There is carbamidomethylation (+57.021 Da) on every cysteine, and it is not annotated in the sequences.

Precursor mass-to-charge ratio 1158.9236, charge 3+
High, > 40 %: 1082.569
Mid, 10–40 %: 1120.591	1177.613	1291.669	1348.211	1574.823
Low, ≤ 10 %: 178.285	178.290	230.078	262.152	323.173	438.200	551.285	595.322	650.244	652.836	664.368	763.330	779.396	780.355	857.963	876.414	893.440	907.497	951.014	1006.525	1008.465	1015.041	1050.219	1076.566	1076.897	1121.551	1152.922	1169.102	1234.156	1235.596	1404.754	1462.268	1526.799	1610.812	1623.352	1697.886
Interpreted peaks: 230.08 (b2); 262.15 (y2); 323.17 (internal-PPQ); 438.20 (internal-PPQD); 551.29 (internal-PPQDL); 595.32 (y9^2); 650.24 (b6-17); 652.84 (y10^2); 664.37 (internal-PPQDLI); 763.33 (b7-17); 780.36 (b7); 857.96 (y14^2); 876.41 (b8-17); 893.44 (b8); 907.50 (y15^2); 951.01 (y16^2); 1006.53 (y17-17^2); 1008.47 (b9); 1015.04 (y17^2); 1050.22 (y27^3); 1082.57 (y28^3); 1120.59 (y19^2); 1121.55 (b10); 1152.92 (prec-18^3); 1169.10 (y20-17^2); 1177.61 (y20^2); 1234.16 (y21^2); 1235.60 (b11); 1291.67 (y22^2); 1348.21 (y23^2); 1404.75 (y24^2); 1462.27 (y25^2); 1574.82 (y27^2); 1623.35 (y28^2); 1697.89 (y14-17)
Candidate sequences:
1. DNPPQDLIDLNPNQSVPTLVDRELTLWESR, probability 99%
Modified residues: none; Chemical formula: C151H240N42O52; Mass error: +1.8 ppm; Backbone bonds with an ion: 16 of 29; Protein match: Stringent starvation protein A (sspA, P0ACA5); Position in protein: 44-73; Organism: Escherichia coli; Residues the ladder does not order: D1-N2, P4-Q5, P12-N13, P17-V20, R22-E28, S29-R30

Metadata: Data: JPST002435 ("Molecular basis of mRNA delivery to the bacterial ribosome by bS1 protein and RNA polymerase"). Sample species: Escherichia coli. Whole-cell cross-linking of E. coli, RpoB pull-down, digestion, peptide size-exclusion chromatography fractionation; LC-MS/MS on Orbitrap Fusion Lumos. Conditions of this sample: fraction: peptide SEC fraction 6. The digesting enzyme was trypsin. The peptide ions were fragmented by HCD; the mass spectrometer was Orbitrap Fusion Lumos.